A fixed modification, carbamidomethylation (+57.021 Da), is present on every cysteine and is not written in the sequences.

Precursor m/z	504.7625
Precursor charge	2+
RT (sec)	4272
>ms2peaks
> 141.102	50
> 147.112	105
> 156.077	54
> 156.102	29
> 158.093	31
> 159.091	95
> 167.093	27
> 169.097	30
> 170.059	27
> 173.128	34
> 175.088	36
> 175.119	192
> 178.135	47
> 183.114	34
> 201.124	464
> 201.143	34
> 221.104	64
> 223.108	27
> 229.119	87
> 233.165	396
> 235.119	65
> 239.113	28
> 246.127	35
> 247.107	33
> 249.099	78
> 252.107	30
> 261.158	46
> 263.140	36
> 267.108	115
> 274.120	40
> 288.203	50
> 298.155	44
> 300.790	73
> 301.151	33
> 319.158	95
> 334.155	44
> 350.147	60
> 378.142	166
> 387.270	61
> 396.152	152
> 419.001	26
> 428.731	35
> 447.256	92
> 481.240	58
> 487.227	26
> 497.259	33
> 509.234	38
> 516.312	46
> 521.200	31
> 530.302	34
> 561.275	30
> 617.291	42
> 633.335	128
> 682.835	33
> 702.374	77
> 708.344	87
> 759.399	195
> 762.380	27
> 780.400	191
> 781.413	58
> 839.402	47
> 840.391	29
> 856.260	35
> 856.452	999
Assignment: DLFWKGDK (99%)
PTMs: none
Elemental formula: C48H69N11O13
Calculated mass: 1007.5076 Da
Precursor mass error: +2.8 ppm
Intensity explained: 24%
Bond coverage: 5 of 7
Measured neutral mass: 1007.510 Da
Order taken from the database: D1-L2, G6-D7
Matched peaks: 147.11 y1, 159.09 immonium W, 201.12 a2, 229.12 b2, 301.15 y3-H2O, 319.16 y3, 447.26 y4, 487.23 int(WKGD), 633.34 y5, 762.38 y6-H2O, 780.40 y6
Probably mixed in: FLEEHPGGEEVLR, charge 3, m/z 504.59; its peaks: 175.12 y1, 261.16 b2, 288.20 y2, 387.27 y3, 516.31 y4, 702.37 y6, 759.40 y7, 856.45 y8

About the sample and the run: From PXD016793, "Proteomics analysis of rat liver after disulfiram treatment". Sample: Rattus norvegicus. Experimental condition: strain: Sprague-Dawley; material: liver; treatment: disulfiram; dose: 100 mg/kg body weight; medium: standard diet; time: 12 weeks. Enzymatic digestion was performed using trypsin. Instrument: Q Exactive; fragmentation: HCD.